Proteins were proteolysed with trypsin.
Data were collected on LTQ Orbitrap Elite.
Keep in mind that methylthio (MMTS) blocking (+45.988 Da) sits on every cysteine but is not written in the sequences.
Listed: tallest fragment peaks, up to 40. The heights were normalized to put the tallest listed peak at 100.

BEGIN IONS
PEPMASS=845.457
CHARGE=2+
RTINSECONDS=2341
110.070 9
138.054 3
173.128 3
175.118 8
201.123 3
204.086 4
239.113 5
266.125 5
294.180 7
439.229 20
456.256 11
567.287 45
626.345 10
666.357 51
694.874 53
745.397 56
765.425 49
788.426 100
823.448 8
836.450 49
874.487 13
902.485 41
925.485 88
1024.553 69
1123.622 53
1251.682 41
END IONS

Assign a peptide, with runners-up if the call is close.
SITHQVVHPTTQSVR
Chance of being right: 0.99

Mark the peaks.
788.426: y7; 925.485: y8; 1024.553: y9; 745.397: y13²⁺; 694.874: y12²⁺; 1123.622: y10; 666.357: b6; 836.450: prec-H2O²⁺; 765.425: b7; 567.287: b5; 902.485: b8; 1251.682: y11; 439.229: b4; 874.487: a8; 626.345: y11²⁺; 110.070: immonium H; 175.118: y1; 239.113: internal TH; 266.125: internal HQ; 173.128: a2; 201.123: b2